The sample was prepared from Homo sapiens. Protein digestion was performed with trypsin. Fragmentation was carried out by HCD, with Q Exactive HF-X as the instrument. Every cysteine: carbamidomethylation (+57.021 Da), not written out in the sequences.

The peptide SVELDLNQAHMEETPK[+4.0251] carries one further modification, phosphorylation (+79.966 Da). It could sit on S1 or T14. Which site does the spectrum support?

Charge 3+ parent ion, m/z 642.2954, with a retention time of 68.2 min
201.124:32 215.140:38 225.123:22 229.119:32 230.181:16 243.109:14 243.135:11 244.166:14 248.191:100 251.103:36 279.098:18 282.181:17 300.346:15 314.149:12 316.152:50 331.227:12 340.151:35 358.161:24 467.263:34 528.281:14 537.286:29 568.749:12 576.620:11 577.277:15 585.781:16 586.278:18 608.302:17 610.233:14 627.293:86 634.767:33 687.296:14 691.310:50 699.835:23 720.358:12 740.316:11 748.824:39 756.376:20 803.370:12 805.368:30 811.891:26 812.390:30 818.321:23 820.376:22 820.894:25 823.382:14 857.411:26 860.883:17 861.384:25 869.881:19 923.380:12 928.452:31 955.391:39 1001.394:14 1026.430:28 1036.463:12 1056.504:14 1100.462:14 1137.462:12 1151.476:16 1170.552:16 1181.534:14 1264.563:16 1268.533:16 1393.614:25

With the modification at T14, the peptide reads SVELDLNQAHMEET[+79.9663]PK[+4.0251]. Supporting ion data: b3 at 316.152, y11++ at 691.310 and y7 at 955.391. Fit: T14, not S1.

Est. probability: 99%
Fragment assignments: internal-VE-CO 201.124, internal-EL-CO 215.140, internal-EL-H2O 225.123, internal-VE 229.119, y2-H2O 230.181, internal-NQ 243.109, internal-EL 243.135, y2 248.191, internal-NQA 314.149, b3 316.152, y3-H3PO4 331.227, internal-ELD-H2O 340.151, internal-ELD 358.161, y9-H2O++ 568.749, y10-H3PO4++ 585.781, y10-H3PO4++ isotope 586.278, y10++ 634.767, y5 687.296, y11++ 691.310, y12-H3PO4++ 699.835, y6-H3PO4 720.358, b13-NH3++ 740.316, y13-H3PO4++ 756.376, y13++ 805.368, y6 818.321, y14-H3PO4++ 820.894, y7-H3PO4 857.411, y14-H2O++ 860.883, y14-NH3++ 861.384, y14++ 869.881, y8-H3PO4 928.452, y7 955.391, y8 1026.430, y9-H3PO4 1056.504, y9-NH3 1137.462, y10-H3PO4 1170.552, y10 1268.533